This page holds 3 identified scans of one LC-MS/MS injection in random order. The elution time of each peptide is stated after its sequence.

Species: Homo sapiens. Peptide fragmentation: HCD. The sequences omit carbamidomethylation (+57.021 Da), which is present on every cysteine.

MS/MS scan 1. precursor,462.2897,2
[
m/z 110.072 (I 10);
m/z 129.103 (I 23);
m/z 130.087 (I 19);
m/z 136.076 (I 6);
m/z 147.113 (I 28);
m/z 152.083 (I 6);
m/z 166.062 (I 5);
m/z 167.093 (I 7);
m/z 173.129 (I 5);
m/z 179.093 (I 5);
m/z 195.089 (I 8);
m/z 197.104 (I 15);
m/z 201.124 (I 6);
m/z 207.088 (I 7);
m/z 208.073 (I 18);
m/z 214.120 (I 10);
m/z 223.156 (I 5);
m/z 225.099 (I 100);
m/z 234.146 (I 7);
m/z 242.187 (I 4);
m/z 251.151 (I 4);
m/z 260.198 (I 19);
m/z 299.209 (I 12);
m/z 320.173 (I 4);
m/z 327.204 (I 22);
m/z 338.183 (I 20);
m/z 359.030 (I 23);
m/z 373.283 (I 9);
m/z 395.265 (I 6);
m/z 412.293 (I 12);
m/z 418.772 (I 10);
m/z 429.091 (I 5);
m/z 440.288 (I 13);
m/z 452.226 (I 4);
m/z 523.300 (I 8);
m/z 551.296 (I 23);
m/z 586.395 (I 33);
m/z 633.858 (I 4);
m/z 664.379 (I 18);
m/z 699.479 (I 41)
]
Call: SHIGGVLLK, probability 0.99
Ions assigned: 110.072 imm(H) | 129.103 y1-H2O | 130.087 y1-NH3 | 147.113 y1 | 197.104 a2 | 207.088 b2-H2O | 214.120 int. GGV | 223.156 int. HI-CO | 225.099 b2 | 242.187 y2-H2O | 251.151 int. HI | 260.198 y2 | 320.173 b3-H2O | 327.204 int. IGGV | 338.183 b3 | 373.283 y3 | 418.772 y8++ | 452.226 b5 | 523.300 a6 | 551.296 b6 | 586.395 y6 | 664.379 b7 | 699.479 y7
Eluted at 32.3 min

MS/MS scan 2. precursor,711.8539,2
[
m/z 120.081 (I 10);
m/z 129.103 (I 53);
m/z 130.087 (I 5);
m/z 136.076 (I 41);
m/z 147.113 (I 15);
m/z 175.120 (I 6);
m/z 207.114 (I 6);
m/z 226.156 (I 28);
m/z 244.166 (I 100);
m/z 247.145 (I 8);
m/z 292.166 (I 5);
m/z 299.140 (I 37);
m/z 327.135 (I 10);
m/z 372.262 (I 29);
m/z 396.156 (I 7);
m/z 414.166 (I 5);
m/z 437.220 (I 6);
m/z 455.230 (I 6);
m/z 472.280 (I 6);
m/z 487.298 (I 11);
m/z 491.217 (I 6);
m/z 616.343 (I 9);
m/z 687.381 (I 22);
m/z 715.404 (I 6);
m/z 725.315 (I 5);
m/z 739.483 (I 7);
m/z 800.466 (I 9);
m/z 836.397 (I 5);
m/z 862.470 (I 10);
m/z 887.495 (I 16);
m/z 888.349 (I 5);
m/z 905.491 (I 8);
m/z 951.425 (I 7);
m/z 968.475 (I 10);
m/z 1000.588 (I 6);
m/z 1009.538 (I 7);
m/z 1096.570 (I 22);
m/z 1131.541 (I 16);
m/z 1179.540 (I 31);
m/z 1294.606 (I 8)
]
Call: KYYSFFDLDPK, probability 0.99
Ions assigned: 120.081 imm(F) | 129.103 y1-H2O | 130.087 y1-NH3 | 136.076 imm(Y) | 147.113 y1 | 226.156 y2-H2O | 244.166 y2 | 292.166 b2 | 299.140 int. YY-CO | 327.135 int. YY | 396.156 int. YYS-H2O | 414.166 int. YYS | 437.220 b3-H2O | 455.230 b3 | 472.280 y4 | 491.217 int. FDLD | 836.397 b6 | 951.425 b7 | 968.475 y8 | 1131.541 y9 | 1179.540 b9 | 1294.606 y10
Eluted at 46.9 min

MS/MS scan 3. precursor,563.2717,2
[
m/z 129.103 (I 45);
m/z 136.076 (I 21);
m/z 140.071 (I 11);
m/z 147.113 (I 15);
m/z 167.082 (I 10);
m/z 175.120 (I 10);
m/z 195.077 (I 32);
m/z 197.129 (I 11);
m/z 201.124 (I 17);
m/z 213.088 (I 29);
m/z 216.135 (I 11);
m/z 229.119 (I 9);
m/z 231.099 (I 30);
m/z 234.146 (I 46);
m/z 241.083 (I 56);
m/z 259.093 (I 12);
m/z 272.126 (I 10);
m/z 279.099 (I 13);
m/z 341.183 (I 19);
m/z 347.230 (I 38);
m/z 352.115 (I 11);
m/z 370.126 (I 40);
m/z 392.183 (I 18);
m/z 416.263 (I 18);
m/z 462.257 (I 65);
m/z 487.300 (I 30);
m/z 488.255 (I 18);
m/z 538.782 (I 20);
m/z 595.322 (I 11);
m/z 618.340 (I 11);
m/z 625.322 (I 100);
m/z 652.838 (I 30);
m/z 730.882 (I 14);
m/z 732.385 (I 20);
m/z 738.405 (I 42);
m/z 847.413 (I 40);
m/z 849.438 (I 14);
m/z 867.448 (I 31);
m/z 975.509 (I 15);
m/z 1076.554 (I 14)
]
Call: EEELYDLSK, probability 0.99
Ions assigned: 129.103 y1-H2O | 136.076 imm(Y) | 147.113 y1 | 201.124 int. LS | 216.135 y2-H2O | 229.119 int. DL | 231.099 a2 | 234.146 y2 | 241.083 b2-H2O | 259.093 b2 | 279.099 int. YD | 347.230 y3 | 370.126 b3-H2O | 392.183 int. LYD | 462.257 y4 | 625.322 y5 | 738.405 y6 | 849.438 y7-H2O | 867.448 y7
Eluted at 33.5 min